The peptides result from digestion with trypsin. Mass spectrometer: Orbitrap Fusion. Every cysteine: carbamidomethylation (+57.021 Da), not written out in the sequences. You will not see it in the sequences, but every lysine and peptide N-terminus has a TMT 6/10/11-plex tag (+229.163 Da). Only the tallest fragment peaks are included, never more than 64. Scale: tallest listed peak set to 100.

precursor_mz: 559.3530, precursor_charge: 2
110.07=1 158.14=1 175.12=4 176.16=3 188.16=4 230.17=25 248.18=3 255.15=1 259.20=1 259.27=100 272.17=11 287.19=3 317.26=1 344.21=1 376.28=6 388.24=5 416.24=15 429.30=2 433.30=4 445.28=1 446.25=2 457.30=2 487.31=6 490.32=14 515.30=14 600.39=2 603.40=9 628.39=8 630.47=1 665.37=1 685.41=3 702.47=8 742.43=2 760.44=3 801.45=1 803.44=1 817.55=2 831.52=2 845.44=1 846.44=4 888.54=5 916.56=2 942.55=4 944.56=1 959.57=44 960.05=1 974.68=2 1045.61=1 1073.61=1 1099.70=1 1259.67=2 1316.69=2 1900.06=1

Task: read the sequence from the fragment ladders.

Neutral mass 1116.691 Da (precursor m/z 559.3530, 2+).

y series | from C-terminus | start H2O + H+ (19.018):
y1 376.28: +357.26 = K(+229.16)
y2 433.30: +57.02 = G
y3 490.32: +57.02 = G
y4 603.40: +113.08 = L/I
y5 702.47: +99.07 = V
y6 831.52: +129.05 = E
From the end of the y ladder to the whole peptide (MH+): 286.18 = G with the terminal +229.16

b fragments, read from the N-terminus, starting with one proton (1.007):
b1 287.19: +286.18 = G with the terminal +229.16
b2 416.24: +129.05 = E
b3 515.30: +99.06 = V
b4 628.39: +113.09 = L/I
b5 685.41: +57.02 = G
b6 742.43: +57.02 = G
The gap from the last b ion to the whole peptide (MH+, less water) is 357.26, which corresponds to K(+229.16)

So the match is GEVIGGK, and its mass works out to 1116.691 Da. Telling L from I takes more than these masses.

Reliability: 0.99
Matched peaks:
230.17,tag ion
259.20,a1
287.19,b1
376.28,y1
388.24,a2
416.24,b2
433.30,y2
487.31,a3
490.32,y3
515.30,b3
600.39,a4
603.40,y4
628.39,b4
685.41,b5
702.47,y5
742.43,b6
831.52,y6